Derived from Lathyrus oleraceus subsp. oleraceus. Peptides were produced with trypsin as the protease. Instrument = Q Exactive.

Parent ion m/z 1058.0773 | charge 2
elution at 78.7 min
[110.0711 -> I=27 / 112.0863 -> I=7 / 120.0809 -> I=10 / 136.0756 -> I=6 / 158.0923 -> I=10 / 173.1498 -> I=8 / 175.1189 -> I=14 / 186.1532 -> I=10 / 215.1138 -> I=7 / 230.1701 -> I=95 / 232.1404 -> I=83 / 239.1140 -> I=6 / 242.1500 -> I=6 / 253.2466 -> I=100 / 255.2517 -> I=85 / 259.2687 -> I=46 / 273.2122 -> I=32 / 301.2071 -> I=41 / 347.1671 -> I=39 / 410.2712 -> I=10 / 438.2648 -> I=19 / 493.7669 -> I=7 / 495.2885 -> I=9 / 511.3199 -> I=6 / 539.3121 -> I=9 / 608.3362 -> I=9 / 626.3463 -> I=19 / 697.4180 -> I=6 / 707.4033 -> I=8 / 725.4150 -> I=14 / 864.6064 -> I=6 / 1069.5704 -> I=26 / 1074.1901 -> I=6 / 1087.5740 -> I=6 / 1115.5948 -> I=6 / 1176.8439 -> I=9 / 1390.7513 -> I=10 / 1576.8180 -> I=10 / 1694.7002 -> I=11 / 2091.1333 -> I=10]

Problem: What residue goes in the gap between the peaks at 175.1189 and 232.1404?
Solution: With a residue mass of 57.0215, glycine (G) matches the gap of 57.0215.

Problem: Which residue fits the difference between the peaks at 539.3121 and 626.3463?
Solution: Subtraction gives 87.0342, which matches the residue mass of serine (S) (87.0320).

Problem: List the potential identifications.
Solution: [TMT6plex]-AHTSVFNTLLQVLDDGR
Posterior probability: 99%

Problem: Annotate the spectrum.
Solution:
  175.1189 y1
  232.1404 y2
  347.1671 y3
  301.2071 b1
  438.2648 b2
  539.3121 b3
  626.3463 b4
  725.4150 b5
  1087.5740 b8
  158.0923 y1-NH3
  215.1138 y2-NH3
  608.3362 b4-H2O
  707.4033 b5-H2O
  1069.5704 b8-H2O
  273.2122 a1
  410.2712 a2
  511.3199 a3
  697.4180 a5
  239.1140 int(HT)
  242.1500 int(LQ)
  110.0711 H immonium
  112.0863 R-NH3 immonium
  120.0809 F immonium
  230.1701 cleaved tag